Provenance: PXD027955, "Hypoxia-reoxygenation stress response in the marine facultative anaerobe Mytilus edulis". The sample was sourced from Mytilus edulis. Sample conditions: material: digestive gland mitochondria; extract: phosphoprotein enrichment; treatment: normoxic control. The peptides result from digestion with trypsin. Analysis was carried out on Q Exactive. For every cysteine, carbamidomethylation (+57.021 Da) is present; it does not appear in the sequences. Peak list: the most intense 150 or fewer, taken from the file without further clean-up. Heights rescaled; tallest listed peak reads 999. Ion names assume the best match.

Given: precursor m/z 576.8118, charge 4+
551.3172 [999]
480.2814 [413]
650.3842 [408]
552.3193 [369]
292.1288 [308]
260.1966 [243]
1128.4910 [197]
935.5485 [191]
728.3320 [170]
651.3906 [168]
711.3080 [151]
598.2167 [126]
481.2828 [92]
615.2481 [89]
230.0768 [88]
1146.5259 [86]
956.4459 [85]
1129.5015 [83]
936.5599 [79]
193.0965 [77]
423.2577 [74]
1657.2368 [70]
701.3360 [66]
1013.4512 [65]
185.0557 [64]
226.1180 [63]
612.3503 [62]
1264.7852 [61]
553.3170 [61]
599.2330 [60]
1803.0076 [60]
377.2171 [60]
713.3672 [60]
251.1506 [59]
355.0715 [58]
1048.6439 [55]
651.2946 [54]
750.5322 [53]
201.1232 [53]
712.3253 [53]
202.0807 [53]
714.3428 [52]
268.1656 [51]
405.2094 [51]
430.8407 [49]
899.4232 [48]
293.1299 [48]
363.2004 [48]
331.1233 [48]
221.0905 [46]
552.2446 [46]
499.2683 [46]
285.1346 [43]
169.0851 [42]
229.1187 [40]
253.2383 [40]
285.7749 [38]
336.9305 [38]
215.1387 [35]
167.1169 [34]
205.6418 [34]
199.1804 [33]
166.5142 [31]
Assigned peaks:
y(2) 260.20
y(3) 423.26
y(4) 480.28
y(5) 551.32
y(6) 650.38
y(9) 935.55
y(10) 1048.64
b(2) 230.08
b(3) 331.12
b(5) 615.25
b(6) 728.33
b(8) 956.45
b(9) 1013.45
b(10) 1128.49
b(5)-17 598.22
b(6)-17 711.31
a(2) 202.08
int GY-28 193.10
int LD-28 201.12
int TL 215.14
int GY 221.09
int LD 229.12
int HL 251.15
int FH 285.13
int AGY 292.13
int AGYL 405.21
int AGY 13C 293.13
y(4) 13C 481.28
y(5) 13C 552.32
y(6) 13C 651.39
y(9) 13C 936.56
b(10) 13C 1129.50
ID: DNTFHLLDGDKIATLVAGYLK, very strong, 99%
Formula: C105H166N26O32 | Calculated monoisotopic mass: 2303.2161 Da | Precursor mass error: +0.8 ppm | Protein's organism: Mytilus edulis